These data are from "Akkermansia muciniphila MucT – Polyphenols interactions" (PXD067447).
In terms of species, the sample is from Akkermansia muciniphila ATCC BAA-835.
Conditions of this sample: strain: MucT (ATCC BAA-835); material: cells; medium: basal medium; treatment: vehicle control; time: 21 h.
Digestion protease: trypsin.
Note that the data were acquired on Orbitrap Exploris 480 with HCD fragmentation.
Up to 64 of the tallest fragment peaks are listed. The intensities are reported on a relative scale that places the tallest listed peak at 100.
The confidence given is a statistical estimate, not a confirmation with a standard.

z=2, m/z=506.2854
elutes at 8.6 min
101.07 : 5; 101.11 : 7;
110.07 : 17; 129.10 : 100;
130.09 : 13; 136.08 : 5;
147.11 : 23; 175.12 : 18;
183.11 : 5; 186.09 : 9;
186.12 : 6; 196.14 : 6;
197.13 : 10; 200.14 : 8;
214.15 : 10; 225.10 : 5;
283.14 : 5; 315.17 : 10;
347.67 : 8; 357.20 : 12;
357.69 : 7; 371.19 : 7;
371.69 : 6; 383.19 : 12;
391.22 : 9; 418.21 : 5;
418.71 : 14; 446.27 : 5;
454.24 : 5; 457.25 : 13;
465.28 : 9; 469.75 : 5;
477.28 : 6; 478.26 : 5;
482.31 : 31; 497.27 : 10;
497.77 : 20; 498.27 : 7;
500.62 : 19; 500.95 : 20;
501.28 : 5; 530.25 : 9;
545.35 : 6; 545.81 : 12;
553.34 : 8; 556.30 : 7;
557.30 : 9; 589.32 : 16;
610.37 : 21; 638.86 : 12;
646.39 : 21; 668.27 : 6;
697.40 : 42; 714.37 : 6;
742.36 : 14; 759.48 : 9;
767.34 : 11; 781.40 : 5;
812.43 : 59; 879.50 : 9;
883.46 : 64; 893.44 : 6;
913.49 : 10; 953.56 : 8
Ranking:
1. KADSGAPPLR: confident, 99%
Calculated mass: 1010.5509 Da | Mass error: +5.3 ppm | Intensity explained: 36% | Backbone bonds with an ion: 7 of 9 | Taxon: Akkermansia muciniphila | Measured neutral mass: 1010.556 Da
Assigned peaks:
  175.12 y1 +R
  482.31 y4 +PPL
  553.34 y5 +A
  610.37 y6 +G
  697.40 y7 +S
  812.43 y8 +D
  883.46 y9 +A
  200.14 b2 +KA
  315.17 b3 +D
  465.28 y4-NH3
  183.11 b2-NH3
  101.11 a1
  497.27 p-H2O++
  497.77 p-NH3++